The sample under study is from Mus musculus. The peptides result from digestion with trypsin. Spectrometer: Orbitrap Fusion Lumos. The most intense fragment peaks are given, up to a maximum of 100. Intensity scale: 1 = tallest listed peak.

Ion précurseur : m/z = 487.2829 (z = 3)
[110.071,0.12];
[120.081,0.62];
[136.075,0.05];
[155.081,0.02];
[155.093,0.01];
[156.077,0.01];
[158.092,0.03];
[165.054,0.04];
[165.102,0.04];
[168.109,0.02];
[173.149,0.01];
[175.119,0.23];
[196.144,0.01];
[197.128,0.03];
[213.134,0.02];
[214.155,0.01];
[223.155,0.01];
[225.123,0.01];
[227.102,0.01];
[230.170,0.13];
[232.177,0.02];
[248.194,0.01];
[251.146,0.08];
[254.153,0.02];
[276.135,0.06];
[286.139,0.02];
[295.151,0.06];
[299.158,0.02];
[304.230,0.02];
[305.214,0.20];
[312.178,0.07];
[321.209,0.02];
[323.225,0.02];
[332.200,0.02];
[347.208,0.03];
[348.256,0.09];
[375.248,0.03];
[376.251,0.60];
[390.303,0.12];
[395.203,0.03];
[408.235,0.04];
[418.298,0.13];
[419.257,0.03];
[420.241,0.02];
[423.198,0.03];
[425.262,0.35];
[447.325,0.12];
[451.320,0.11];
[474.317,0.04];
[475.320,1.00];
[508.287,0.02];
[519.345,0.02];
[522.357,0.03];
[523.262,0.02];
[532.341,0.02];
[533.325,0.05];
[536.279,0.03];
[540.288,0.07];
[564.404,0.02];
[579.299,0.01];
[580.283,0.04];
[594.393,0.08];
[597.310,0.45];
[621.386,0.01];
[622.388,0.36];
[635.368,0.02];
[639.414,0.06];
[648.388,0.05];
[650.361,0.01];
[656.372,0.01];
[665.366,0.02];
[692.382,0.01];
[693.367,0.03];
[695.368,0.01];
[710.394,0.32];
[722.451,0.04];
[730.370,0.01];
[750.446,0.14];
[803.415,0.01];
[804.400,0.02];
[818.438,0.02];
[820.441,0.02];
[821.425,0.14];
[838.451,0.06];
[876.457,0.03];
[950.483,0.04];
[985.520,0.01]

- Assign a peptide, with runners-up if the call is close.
  [+304.2071]-AVFQLGDLHR, 99%

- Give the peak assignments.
  immonium H = 110.071; immonium F = 120.081; y1-17 = 158.092; y1 = 175.119; y3^2 = 213.134; int FQ = 276.135; int LGD = 286.139; y2-17 = 295.151; y5^2 = 299.158; tag ion = 305.214; y2 = 312.178; a1 = 348.256; b1 = 376.251; y3-17 = 408.235; int GDLH = 423.198; y3 = 425.262; a2 = 447.325; b2 = 475.320; y4-17 = 523.262; y4 = 540.288; y5-18 = 579.299; y5-17 = 580.283; a3 = 594.393; y5 = 597.310; b3 = 622.388; y6-18 = 692.382; y6-17 = 693.367; y6 = 710.394; a4 = 722.451; b4 = 750.446; y7-18 = 820.441; y7-17 = 821.425; y7 = 838.451; y8 = 985.520

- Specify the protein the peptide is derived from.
  Prolyl 4-hydroxylase subunit alpha-2 (P4ha2, Q60716), residues 218 to 227.